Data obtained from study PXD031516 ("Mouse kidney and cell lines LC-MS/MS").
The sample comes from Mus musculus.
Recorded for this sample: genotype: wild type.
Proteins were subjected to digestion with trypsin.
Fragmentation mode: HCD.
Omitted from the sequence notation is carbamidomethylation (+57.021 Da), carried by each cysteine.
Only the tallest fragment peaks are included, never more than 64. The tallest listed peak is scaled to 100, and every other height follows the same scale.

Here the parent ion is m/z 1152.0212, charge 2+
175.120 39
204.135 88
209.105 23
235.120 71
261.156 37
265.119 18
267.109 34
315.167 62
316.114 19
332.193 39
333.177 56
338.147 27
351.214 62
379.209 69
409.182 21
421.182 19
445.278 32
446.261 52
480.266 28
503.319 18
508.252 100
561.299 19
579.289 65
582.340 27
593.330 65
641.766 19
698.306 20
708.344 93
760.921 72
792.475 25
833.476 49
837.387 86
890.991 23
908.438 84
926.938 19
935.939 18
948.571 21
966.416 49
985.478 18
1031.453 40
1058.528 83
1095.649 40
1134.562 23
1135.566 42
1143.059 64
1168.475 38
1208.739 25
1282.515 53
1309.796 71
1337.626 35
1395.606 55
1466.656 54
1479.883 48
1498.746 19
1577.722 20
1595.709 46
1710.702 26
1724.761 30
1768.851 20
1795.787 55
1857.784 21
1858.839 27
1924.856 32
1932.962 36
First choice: VAAHEAEEESDNIAEDFLEGK
Certainty: 0.99
Mods: none
Elemental formula: C97H147N25O40
Calculated mass: 2302.0237 Da
Precursor mass error: +1.8 ppm
Intensity explained: 51%
Backbone bonds with an ion: 13 of 20
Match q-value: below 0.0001
Taxon: Mus musculus
Neutral mass: 2302.028 Da
Order not shown by the fragments: V1-A3, S10-D11, E15-D16, G20-K21
Labelled peaks:
175.120 39 unassigned
204.135 88 y2
209.105 23 internal AH
235.120 71 unassigned
261.156 37 unassigned
265.119 18 unassigned
267.109 34 internal HE
315.167 62 y3-H2O
316.114 19 internal AED
332.193 39 unassigned
333.177 56 y3
338.147 27 internal AHE
351.214 62 a4
379.209 69 b4
409.182 21 internal AAHE
421.182 19 unassigned
445.278 32 unassigned
446.261 52 y4
480.266 28 unassigned
503.319 18 unassigned
508.252 100 b5
561.299 19 unassigned
579.289 65 b6
582.340 27 unassigned
593.330 65 y5
641.766 19 b12^2
698.306 20 b13^2
708.344 93 unassigned
760.921 72 unassigned
792.475 25 unassigned
833.476 49 unassigned
837.387 86 unassigned
890.991 23 unassigned
908.438 84 y8
926.938 19 unassigned
935.939 18 unassigned
948.571 21 unassigned
966.416 49 b9
985.478 18 unassigned
1031.453 40 y18^2
1058.528 83 unassigned
1095.649 40 unassigned
1134.562 23 unassigned
1135.566 42 y10
1143.059 64 unassigned
1168.475 38 b11
1208.739 25 unassigned
1282.515 53 b12
1309.796 71 unassigned
1337.626 35 y12
1395.606 55 b13
1466.656 54 b14
1479.883 48 unassigned
1498.746 19 unassigned
1577.722 20 unassigned
1595.709 46 unassigned
1710.702 26 b16
1724.761 30 y15
1768.851 20 unassigned
1795.787 55 y16
1857.784 21 b17
1858.839 27 unassigned
1924.856 32 unassigned
1932.962 36 unassigned